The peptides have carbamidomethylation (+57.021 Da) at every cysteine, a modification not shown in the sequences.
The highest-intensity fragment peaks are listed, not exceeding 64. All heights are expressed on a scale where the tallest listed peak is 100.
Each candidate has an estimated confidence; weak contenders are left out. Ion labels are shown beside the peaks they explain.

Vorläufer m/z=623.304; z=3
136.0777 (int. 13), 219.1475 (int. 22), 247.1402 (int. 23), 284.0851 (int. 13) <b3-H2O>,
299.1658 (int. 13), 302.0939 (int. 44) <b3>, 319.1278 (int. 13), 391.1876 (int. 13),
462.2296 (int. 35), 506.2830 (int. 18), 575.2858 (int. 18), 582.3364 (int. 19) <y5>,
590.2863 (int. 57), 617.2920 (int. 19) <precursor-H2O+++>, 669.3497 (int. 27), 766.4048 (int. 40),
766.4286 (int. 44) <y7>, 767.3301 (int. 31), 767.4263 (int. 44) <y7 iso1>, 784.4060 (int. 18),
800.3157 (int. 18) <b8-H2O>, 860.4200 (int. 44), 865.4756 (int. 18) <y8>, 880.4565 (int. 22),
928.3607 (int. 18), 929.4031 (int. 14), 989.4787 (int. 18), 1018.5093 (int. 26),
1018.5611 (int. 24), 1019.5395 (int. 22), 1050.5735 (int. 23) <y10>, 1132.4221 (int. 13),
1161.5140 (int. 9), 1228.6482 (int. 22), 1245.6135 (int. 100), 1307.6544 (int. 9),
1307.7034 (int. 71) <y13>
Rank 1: DGECVGSIGQVPSLAHNK (0.90)
Calculated mass: 1866.8894 Da; Intensity explained: 31%; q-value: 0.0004; Protein: Phospholipid scramblase (D915_006364, A0A4E0RR26); Residues: 133-150; Organism: Fasciola hepatica; Stretches of unproven order: D1-E3, C4-V5, G6-I8, G9-Q10, P12-S13, L14-K18

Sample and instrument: The sample is from Fasciola hepatica. Conditions of this sample: material: extracellular vesicles from excretory-secretory products; time: adult stage, 5 h culture; extract: gravity flow dialysis isolation. The protein sample was treated with trypsin for digestion.